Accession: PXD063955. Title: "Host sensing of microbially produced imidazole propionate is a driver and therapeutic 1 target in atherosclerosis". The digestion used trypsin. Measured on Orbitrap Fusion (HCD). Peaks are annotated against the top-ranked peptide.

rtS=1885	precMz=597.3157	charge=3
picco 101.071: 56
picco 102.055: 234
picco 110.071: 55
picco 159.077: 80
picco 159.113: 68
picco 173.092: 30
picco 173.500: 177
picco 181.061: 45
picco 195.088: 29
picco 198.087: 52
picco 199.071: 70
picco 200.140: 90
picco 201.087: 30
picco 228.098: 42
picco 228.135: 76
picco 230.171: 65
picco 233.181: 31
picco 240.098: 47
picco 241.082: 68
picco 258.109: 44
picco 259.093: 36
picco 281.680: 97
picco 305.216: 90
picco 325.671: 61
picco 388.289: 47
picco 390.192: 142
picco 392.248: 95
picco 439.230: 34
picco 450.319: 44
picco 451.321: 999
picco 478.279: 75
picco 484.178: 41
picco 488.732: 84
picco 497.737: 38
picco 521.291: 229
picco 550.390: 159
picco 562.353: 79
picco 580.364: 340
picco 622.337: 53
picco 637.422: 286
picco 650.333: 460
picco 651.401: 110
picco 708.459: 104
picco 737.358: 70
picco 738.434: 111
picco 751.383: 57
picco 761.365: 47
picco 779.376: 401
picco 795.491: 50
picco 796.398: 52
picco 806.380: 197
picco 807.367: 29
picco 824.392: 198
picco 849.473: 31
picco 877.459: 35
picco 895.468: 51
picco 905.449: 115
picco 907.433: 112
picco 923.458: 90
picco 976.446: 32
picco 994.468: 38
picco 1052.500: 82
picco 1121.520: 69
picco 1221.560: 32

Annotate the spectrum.
102.06 (E immonium), 110.07 (H immonium), 159.08 (int SA), 173.09 (int AE-CO), 195.09 (int HG), 200.14 (a2), 201.09 (int AE), 228.14 (b2), 281.68 (y2-H2O(2+)), 305.22 (tag ion), 451.32 (y1), 478.28 (b4), 562.35 (y2-H2O), 580.36 (y2), 622.34 (b6), 651.40 (y3), 737.36 (b7), 738.43 (y4), 796.40 (a8), 806.38 (b8-H2O), 807.37 (b8-NH3), 824.39 (b8), 849.47 (y5-H2O), 895.47 (p(2+)), 905.45 (b9-H2O), 923.46 (b9), 1052.50 (b10), 1121.52 (b11-H2O)

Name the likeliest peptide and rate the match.
NIIHGSDSVESAEK(tmtpro) (prob. 0.99)
Likely also present: (tmtpro)-SEEEQSSASVK(tmtpro) [z=3] - 521.29 (b2), 550.39 (y2), 637.42 (y3), 650.33 (b3), 708.46 (y4), 779.38 (b4), 795.49 (y5), 907.43 (b5), 994.47 (b6)